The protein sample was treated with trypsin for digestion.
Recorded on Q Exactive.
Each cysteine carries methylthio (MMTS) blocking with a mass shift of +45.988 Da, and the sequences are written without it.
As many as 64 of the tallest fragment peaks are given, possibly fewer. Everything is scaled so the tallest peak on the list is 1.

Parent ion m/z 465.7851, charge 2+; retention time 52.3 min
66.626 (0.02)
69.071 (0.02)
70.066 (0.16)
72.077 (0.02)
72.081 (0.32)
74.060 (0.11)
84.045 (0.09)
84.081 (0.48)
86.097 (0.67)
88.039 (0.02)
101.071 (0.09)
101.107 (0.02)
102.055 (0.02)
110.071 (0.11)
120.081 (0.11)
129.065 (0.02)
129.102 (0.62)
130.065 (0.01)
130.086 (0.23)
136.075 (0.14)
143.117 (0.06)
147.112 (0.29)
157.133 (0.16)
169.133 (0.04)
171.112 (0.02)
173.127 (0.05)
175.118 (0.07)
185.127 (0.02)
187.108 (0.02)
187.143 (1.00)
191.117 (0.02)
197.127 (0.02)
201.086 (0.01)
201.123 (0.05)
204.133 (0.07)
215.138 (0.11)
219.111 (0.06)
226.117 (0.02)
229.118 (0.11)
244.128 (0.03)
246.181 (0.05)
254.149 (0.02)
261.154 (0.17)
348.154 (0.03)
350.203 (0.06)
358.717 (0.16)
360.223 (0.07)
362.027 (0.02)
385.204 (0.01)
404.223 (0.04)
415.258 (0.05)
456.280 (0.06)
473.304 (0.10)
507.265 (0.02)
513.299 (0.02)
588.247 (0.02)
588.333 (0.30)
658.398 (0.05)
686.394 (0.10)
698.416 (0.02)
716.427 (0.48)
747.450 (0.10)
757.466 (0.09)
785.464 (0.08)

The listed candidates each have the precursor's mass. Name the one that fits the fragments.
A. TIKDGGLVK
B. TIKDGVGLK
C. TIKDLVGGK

C, that is, TIKDLVGGK. Ion types: b and y; matched: 8 for A, 7 for B and 10 for C.

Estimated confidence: confident, 99%
Peak annotations: 72.08 immonium V, 74.06 a1, 84.08 immonium K-NH3, 86.10 immonium L/I, 88.04 immonium D, 101.11 immonium K, 129.10 y1-H2O, 130.09 y1-NH3, 147.11 y1, 187.11 y2-NH3, 187.14 a2, 197.13 b2-H2O, 201.12 internal DL-CO, 204.13 y2, 215.14 b2, 229.12 internal DL, 244.13 y3-NH3, 261.15 y3, 350.20 y7-NH3^2+, 358.72 y7^2+, 360.22 y4, 385.20 internal DLVG, 415.26 y8^2+, 456.28 y5-NH3, 473.30 y5, 588.33 y6, 698.42 y7-H2O, 716.43 y7